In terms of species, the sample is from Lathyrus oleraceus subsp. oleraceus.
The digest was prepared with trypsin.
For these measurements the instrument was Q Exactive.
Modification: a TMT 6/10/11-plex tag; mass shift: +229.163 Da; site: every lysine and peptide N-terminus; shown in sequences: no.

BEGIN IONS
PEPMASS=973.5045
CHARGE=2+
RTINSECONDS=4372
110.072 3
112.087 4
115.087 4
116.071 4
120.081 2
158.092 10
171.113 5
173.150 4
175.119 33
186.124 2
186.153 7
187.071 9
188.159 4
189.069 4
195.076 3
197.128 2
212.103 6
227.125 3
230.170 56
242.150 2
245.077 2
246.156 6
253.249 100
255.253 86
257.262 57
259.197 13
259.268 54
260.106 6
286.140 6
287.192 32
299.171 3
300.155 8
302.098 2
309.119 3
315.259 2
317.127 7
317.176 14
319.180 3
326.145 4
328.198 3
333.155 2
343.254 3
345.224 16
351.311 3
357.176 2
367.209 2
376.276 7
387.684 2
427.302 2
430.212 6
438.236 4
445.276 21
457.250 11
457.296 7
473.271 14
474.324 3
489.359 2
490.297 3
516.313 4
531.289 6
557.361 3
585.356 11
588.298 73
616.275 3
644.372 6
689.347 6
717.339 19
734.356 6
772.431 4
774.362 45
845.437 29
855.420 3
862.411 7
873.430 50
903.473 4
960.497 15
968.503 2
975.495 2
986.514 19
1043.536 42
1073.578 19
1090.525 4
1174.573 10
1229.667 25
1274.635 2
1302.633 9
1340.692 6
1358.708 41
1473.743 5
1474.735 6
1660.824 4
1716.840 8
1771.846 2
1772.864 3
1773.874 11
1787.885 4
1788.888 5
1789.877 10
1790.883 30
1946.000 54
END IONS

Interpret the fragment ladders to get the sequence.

With m/z 973.5045 and charge 2+, the precursor has a neutral mass of 1944.994 Da.

Reading the y ions from the C-terminus, with water plus a proton (19.018) as the start:
y1 175.119: +156.101 = R
y2 246.156: +71.037 = A
y3 345.224: +99.068 = V
y(n) 531.289: +186.065 = a gap that may be W, or A + D, or E + G (this step gives no order)
y(n) 644.372: +113.083 = L/I
y(n) 772.431: +128.059 = Q
y(n) 903.473: +131.042 = M
y(n) 960.497: +57.024 = G
y(n) 1073.578: +113.081 = L/I
y(n) 1229.667: +156.089 = a gap that may be R, or G + V (this step gives no order)
y(n) 1358.708: +129.041 = E
y(n) 1473.743: +115.035 = D
From the end of the y ladder to the whole peptide (MH+): 472.26 = a gap that may be D + Q, or E + N, or G + W, after taking off the terminal +229.16 (this step gives no order)

b series, N-terminal residue first, counted from a proton (1.007):
b1 287.192: +286.185 = G with the terminal +229.16
b2 473.271: +186.079 = W
b3 588.298: +115.027 = D
b4 717.339: +129.041 = E
b5 774.362: +57.023 = G
b6 873.430: +99.068 = V
b7 986.514: +113.084 = L/I
b8 1043.536: +57.022 = G
b9 1174.573: +131.037 = M
b10 1302.633: +128.060 = Q

Sequence with mass gaps: GWDEGVLGMQL(186.065 Da)VAR. I and L are not distinguished.

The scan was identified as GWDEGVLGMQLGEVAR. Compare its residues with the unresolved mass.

The gap of 186.065 is GE, calculated 186.064.
Its calculated mass is 1944.993 Da, and the precursor gives 1944.994.

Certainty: 0.99
Explained peaks:
y1: 175.119
y2: 246.156
y3: 345.224
y5: 531.289
y6: 644.372
y7: 772.431
y8: 903.473
y9: 960.497
y10: 1073.578
y12: 1229.667
y13: 1358.708
y14: 1473.743
b1: 287.192
b2: 473.271
b3: 588.298
b4: 717.339
b5: 774.362
b6: 873.430
b7: 986.514
b8: 1043.536
b9: 1174.573
b10: 1302.633
y1-NH3: 158.092
y3-NH3: 328.198
y13-H2O: 1340.692
b6-H2O: 855.420
b7-H2O: 968.503
a1: 259.197
a2: 445.276
a4: 689.347
a6: 845.437
a10: 1274.635
precursor: 1946.000
internal-LG: 171.113
internal-EG: 187.071
internal-GM: 189.069
internal-QL: 242.150
internal-DE: 245.077
internal-MQ: 260.106
internal-EGV: 286.140
internal-QLG: 299.171
internal-LGE: 300.155
internal-DEG: 302.098
internal-GMQ: 317.127
internal-GEVA: 357.176
internal-LGMQ: 430.212
imm. R-NH3: 112.087
tag ion: 230.170
y14 isotope: 1474.735